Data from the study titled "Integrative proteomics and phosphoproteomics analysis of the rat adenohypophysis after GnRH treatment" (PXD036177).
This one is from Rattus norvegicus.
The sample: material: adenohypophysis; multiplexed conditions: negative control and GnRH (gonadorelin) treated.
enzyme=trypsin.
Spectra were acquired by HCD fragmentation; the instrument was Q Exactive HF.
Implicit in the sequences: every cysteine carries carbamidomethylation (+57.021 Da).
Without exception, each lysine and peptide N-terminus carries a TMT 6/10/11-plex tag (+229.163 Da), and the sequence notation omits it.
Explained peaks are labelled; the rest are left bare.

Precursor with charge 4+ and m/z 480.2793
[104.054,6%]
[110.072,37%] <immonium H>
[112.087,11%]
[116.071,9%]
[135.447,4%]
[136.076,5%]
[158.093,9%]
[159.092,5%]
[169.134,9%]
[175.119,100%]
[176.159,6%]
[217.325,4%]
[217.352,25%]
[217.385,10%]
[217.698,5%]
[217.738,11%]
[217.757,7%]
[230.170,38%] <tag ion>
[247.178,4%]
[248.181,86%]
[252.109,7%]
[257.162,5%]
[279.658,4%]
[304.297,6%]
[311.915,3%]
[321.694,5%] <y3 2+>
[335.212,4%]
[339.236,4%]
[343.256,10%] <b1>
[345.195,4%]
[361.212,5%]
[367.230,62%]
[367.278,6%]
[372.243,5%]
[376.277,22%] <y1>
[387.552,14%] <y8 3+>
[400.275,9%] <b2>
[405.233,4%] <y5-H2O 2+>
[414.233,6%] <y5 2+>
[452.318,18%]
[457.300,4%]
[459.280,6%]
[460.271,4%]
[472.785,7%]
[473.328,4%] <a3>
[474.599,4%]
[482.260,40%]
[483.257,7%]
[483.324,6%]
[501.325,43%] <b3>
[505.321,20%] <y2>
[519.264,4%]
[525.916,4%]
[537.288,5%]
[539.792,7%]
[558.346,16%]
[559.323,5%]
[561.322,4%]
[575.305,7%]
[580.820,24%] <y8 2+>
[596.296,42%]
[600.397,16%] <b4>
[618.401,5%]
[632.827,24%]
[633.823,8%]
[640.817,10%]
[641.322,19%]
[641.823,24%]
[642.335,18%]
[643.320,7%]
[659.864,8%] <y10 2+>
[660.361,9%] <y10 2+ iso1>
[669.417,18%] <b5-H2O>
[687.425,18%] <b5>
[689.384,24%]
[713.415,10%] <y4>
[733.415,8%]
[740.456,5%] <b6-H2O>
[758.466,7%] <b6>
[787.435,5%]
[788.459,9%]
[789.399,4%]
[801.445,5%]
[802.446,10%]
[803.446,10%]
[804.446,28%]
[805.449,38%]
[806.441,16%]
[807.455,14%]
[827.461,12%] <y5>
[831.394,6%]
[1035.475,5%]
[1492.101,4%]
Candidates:
1. IGTVSAPVHNAHEK	confident, 99%
Monoisotopic mass: 1917.0838 Da
Share of listed intensity explained: 27%
Backbone bonds with an ion: 11 of 13
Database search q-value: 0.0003
Precursor neutral mass: 1917.088 Da
Stretches of unproven order: P7-H9